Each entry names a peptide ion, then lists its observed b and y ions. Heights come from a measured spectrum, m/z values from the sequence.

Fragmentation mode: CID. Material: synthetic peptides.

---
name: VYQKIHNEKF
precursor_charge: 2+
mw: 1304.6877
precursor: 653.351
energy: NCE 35
productMz: [570.812, 603.817, 769.436, 537.267, 632.377, 674.326, 787.410, 915.505, 1012.521, 522.285, 294.181, 519.293, 883.478, 391.198, 1043.563, 506.764, 263.139, 423.224, 1140.616, 458.256, 442.243, 1206.627, 337.666]
relInt: [100, 25, 22, 21, 21, 19, 19, 18, 16, 11, 8, 7, 7, 7, 6, 5, 5, 3, 1, 1, 1, 1, 1]
assignment: ["b9++", "y9++", "b6", "y4", "b5", "y5", "y6", "y7", "b8", "y8++", "y2", "b4", "b7", "b3", "y8", "b8++", "b2", "y3", "b9", "y7++", "b7++", "y9", "y5++"]

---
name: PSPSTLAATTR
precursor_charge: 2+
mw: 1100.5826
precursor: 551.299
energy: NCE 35
productMz: [459.256, 917.505, 519.289, 185.092, 502.772, 448.251, 632.373, 733.420, 820.452, 583.309, 377.214, 654.346, 470.225, 1004.537, 725.383, 369.177, 276.167, 826.430, 927.478, 175.119, 410.730, 282.145, 260.148]
relInt: [100, 59, 16, 11, 10, 9, 8, 7, 5, 4, 4, 4, 4, 4, 2, 1, 1, 1, 1, 1, 1, 1, 1]
assignment: ["y9++", "y9", "y5", "b2", "y10++", "y4", "y6", "y7", "y8", "b6", "y3", "b7", "b5", "y10", "b8", "b4", "y2", "b9", "b10", "y1", "y8++", "b3", "y5++"]

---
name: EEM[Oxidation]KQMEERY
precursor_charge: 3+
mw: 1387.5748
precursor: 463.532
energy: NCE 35
productMz: [596.267, 492.234, 467.225, 565.752, 727.308, 338.182, 397.165, 298.637, 428.187, 534.223, 182.081, 259.092, 855.367, 604.258, 406.128, 331.644, 234.116, 630.273, 267.615, 526.207, 662.281, 793.322, 922.365, 169.595]
relInt: [100, 78, 39, 32, 18, 9, 5, 4, 4, 3, 3, 2, 1, 1, 1, 1, 1, 1, 1, 1, 1, 1, 1, 1]
assignment: ["y4", "y7++", "y3", "y8++", "y5", "y2", "b6++", "y4++", "y6++", "b4", "y1", "b2", "y6", "b9++", "b3", "b5++", "y3++", "y9++", "b4++", "b8++", "b5", "b6", "b7", "y2++"]

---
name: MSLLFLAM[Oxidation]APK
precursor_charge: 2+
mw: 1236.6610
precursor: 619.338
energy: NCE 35
productMz: [793.428, 646.359, 533.275, 906.512, 923.473, 315.203, 462.238, 994.510, 445.248, 332.164, 705.400, 592.316, 244.166, 776.438, 1019.596, 510.302, 1106.628, 553.818, 219.080, 1091.563, 453.760, 397.217]
relInt: [100, 50, 49, 32, 26, 25, 24, 21, 19, 19, 17, 16, 12, 11, 11, 11, 5, 3, 2, 2, 1, 1]
assignment: ["y7", "y6", "y5", "y8", "b8", "y3", "y4", "b9", "b4", "b3", "b6", "b5", "y2", "b7", "y9", "y9++", "y10", "y10++", "b2", "b10", "y8++", "y7++"]

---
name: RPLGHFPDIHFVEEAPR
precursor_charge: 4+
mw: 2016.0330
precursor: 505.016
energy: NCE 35
productMz: [655.330, 460.741, 561.326, 601.294, 354.701, 549.291, 585.812, 281.166, 700.362, 847.431, 728.865, 390.877, 472.251, 659.346, 424.219, 424.267, 708.394, 343.209, 515.937, 517.283, 558.951, 272.172, 606.804, 492.749, 984.490, 620.985, 1033.558, 531.932, 350.685, 920.474, 582.630, 175.119, 254.161, 367.245, 301.151, 366.529, 1097.574, 212.637, 307.496, 588.634, 614.981, 403.227, 797.394, 873.442, 805.447, 437.223, 184.126, 172.108, 1170.617]
relInt: [100, 44, 42, 36, 33, 32, 22, 20, 19, 14, 14, 13, 11, 11, 10, 10, 9, 7, 6, 4, 4, 4, 4, 3, 2, 2, 2, 1, 1, 1, 1, 1, 1, 1, 1, 1, 1, 1, 1, 1, 1, 1, 1, 1, 1, 1, 1, 1, 1]
assignment: ["y11++", "b8++", "b5", "y5", "b6++", "y9++", "b10++", "b5++", "y6", "y7", "y12++", "b10+++", "y4", "b11++", "y7++", "b4", "b6", "y3", "b13+++", "b9++", "b14+++", "y2", "y10++", "y8++", "y8", "y16+++", "b9", "y13+++", "y6++", "b8", "b15+++", "y1", "b2", "b3", "y5++", "y9+++", "y9", "b4++", "b8+++", "y15+++", "b16+++", "b7++", "y13++", "b15++", "b7", "y11+++", "b3++", "y3++", "b10"]

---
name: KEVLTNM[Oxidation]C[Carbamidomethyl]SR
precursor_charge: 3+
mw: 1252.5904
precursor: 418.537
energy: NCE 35
productMz: [392.657, 342.134, 470.297, 569.217, 285.112, 571.345, 449.199, 262.151, 357.213, 422.182, 175.119, 685.388, 286.176, 498.734, 563.255, 540.247, 343.198, 496.731, 683.260, 211.594, 258.145, 235.652, 992.454, 832.423, 416.715, 179.110]
relInt: [100, 88, 79, 74, 65, 55, 45, 43, 39, 38, 35, 25, 24, 21, 21, 19, 19, 14, 13, 9, 7, 2, 1, 1, 1, 1]
assignment: ["y6++", "y5++", "b4", "y4", "y4++", "b5", "y7++", "y2", "b3", "y3", "y1", "b6", "b5++", "y8++", "y9++", "b9++", "b6++", "b8++", "y5", "y3++", "b2", "b4++", "b8", "b7", "b7++", "b3++"]

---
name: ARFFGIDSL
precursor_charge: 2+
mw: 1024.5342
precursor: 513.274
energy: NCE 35
productMz: [504.266, 692.388, 447.727, 807.415, 334.161, 894.447, 219.134, 522.282, 798.403, 579.304, 228.146, 375.214, 651.335, 404.211, 346.698, 477.756, 954.504, 290.156]
relInt: [100, 57, 43, 20, 20, 19, 11, 9, 5, 3, 3, 3, 2, 2, 1, 1, 1, 1]
assignment: ["y5", "b6", "b8++", "b7", "y3", "b8", "y2", "b4", "y7", "b5", "b2", "b3", "y6", "b7++", "b6++", "y8++", "y8", "b5++"]

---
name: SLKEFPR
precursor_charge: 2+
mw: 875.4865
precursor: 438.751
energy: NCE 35
productMz: [338.692, 548.283, 676.378, 419.240, 458.261, 395.235, 272.172, 201.123, 329.218, 605.329, 175.119, 702.382, 303.168, 789.462]
relInt: [100, 76, 44, 36, 14, 9, 7, 6, 4, 4, 2, 1, 1, 1]
assignment: ["y5++", "y4", "y5", "y3", "b4", "y6++", "y2", "b2", "b3", "b5", "y1", "b6", "b5++", "y6"]

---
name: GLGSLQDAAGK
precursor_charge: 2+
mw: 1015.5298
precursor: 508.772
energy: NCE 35
productMz: [846.432, 589.294, 423.719, 702.378, 461.235, 789.410, 428.250, 813.410, 171.113, 204.134, 315.166, 275.171, 346.208, 671.336, 480.261, 228.134, 351.693, 742.373, 556.309, 870.432, 395.209, 147.113, 295.151, 231.121]
relInt: [100, 54, 39, 34, 23, 17, 16, 15, 14, 13, 12, 11, 9, 7, 7, 7, 7, 6, 6, 4, 2, 1, 1, 1]
assignment: ["y9", "y6", "y9++", "y7", "y5", "y8", "b5", "b9", "b2", "y2", "b4", "y3", "y4", "b7", "y10++", "b3", "y7++", "b8", "b6", "b10", "y8++", "y1", "y6++", "y5++"]

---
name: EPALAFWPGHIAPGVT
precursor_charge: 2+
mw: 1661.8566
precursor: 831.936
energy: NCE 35
productMz: [772.406, 1290.663, 373.208, 848.462, 1034.542, 1181.610, 815.409, 1252.647, 629.329, 1219.626, 722.872, 444.245, 482.261, 694.362, 694.388, 645.835, 1106.542, 751.410, 1365.731, 411.224, 767.414, 912.461, 591.309, 610.317, 683.369, 557.329, 1436.769, 969.483, 298.140, 553.775, 1444.737, 626.827, 718.888, 1543.806, 517.775, 276.155, 376.208]
relInt: [100, 99, 66, 66, 48, 34, 29, 15, 12, 9, 9, 7, 6, 4, 4, 4, 3, 3, 3, 2, 1, 1, 1, 1, 1, 1, 1, 1, 1, 1, 1, 1, 1, 1, 1, 1, 1]
assignment: ["b15++", "b12", "y4", "y9", "y10", "y11", "b7", "y12", "b6", "b11", "b14++", "y5", "b5", "b13++", "y7", "b12++", "b10", "y8", "y13", "b4", "y15++", "b8", "y11++", "b11++", "y13++", "y6", "y14", "b9", "b3", "b10++", "b14", "y12++", "y14++", "b15", "y10++", "y3", "y8++"]